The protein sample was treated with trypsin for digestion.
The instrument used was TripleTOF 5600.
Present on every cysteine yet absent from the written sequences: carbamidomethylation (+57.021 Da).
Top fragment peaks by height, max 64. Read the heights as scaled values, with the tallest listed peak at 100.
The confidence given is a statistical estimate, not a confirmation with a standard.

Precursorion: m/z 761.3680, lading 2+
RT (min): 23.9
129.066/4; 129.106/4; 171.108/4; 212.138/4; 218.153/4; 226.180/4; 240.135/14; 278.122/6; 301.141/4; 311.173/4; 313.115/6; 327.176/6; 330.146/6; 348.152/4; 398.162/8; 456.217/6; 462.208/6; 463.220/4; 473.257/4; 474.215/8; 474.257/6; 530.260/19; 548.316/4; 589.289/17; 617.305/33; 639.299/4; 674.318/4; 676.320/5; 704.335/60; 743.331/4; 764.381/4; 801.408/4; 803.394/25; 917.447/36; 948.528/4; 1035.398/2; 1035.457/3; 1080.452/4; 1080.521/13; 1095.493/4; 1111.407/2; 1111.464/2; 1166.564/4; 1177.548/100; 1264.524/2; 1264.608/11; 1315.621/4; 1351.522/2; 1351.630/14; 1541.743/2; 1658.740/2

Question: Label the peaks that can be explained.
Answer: 240.135 is b(3)-H2O | 456.217 is y(4)-NH3 | 530.260 is y(5) | 589.289 is y(11) 2+ | 617.305 is y(6) | 676.320 is y(13) 2+ | 704.335 is y(7) | 803.394 is y(8) | 917.447 is y(9) | 1080.521 is y(10) | 1177.548 is y(11) | 1264.608 is y(12) | 1351.630 is y(13)

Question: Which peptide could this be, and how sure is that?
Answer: GISSPYNVSSGPNSR 99%

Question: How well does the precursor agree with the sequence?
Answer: The deviation from the calculated m/z of 761.3682 is -0.3 ppm.